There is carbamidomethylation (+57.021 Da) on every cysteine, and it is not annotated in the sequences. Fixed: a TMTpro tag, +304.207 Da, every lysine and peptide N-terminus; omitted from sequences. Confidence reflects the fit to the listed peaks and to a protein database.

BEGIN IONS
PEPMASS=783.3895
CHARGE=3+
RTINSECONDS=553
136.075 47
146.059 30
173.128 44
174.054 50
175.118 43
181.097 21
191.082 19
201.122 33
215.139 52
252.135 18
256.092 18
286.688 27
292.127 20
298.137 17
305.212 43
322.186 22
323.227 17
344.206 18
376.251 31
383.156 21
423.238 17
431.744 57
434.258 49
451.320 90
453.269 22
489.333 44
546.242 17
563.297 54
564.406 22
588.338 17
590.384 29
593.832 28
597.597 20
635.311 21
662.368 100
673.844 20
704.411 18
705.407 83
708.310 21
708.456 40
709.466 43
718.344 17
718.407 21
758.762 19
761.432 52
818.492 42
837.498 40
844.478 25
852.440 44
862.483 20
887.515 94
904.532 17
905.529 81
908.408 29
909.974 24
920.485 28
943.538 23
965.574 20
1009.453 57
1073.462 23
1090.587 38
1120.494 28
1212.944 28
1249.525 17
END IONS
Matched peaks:
175.118  y1
322.186  y2
423.238  y3
1073.462  y9
376.251  b1
489.333  b2
590.384  b3
705.407  b4
818.492  b5
905.529  b6
635.311  y5-CH4SO
908.408  y8-CH4SO
1009.453  y9-CH4SO
887.515  b6-H2O
305.212  whole tag
Match: AITDLSLQETSADEM[Oxidation]TFR (confident, 99%)
Molecular formula: C93[13C]7H163N23[15N]2O37S
Bond coverage: 10 of 17
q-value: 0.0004
Precursor neutral mass: 2347.147 Da
Residues whose order the peaks leave open: L7-E9, T10-M15

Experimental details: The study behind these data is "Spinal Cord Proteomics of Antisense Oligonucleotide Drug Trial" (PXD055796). Origin (species): Homo sapiens. Conditions of this sample: run type: fraction series; material: spinal cord tissue; extract: high-pH reversed-phase peptide fraction; fraction: 60. Proteolytic enzyme: trypsin. Which instrument and fragmentation? Orbitrap Astral and HCD.